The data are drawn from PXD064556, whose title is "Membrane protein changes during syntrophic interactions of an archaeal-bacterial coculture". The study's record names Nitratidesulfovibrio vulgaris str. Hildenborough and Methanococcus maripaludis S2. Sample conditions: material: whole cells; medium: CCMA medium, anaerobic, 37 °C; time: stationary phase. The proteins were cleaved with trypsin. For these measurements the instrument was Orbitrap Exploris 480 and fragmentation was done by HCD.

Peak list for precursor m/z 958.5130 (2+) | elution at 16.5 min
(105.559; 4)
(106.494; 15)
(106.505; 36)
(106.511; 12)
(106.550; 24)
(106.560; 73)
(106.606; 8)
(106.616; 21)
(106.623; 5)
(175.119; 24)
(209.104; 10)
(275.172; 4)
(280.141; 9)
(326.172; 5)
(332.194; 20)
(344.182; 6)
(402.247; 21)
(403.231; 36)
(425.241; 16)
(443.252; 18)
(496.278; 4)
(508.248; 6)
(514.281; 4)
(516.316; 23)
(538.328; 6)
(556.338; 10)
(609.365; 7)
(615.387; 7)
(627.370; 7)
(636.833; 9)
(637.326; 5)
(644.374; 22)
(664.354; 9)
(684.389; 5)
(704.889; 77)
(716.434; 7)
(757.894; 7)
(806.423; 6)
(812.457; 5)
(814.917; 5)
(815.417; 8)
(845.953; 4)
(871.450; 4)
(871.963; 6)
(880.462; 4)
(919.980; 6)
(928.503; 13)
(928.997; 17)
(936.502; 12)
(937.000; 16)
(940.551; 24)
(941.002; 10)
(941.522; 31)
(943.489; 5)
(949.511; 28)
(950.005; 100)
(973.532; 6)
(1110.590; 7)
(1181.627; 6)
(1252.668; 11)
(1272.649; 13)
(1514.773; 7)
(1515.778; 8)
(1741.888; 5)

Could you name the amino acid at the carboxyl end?
R, that is, arginine.

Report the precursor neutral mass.
With 1.00728 as the proton mass, (m/z − 1.00728) × 2 = 1915.011 Da.

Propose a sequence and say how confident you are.
AHAIDRAAHTVEIENLR
Confidence in the match: 99%

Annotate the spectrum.
175.12 -> y1 | 209.10 -> b2 | 280.14 -> b3 | 402.25 -> y3 | 443.25 -> int. TVEI | 508.25 -> b5 | 636.83 -> b12++ | 644.37 -> y5 | 664.35 -> b6 | 704.89 -> y12++ | 757.89 -> b14++ | 806.42 -> b8 | 814.92 -> b15++ | 815.42 -> b15++ M+1 | 845.95 -> y15-NH3++ | 871.45 -> b16++ | 943.49 -> b9 | 949.51 -> p-H2O++ | 950.01 -> p-NH3++ | 973.53 -> y8 | 1110.59 -> y9 | 1181.63 -> y10 | 1252.67 -> y11 | 1272.65 -> b12 | 1514.77 -> b14 | 1515.78 -> b14 M+1 | 1741.89 -> b16

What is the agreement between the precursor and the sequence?
The theoretical value, m/z 958.5085, yields a relative error of +4.7 ppm.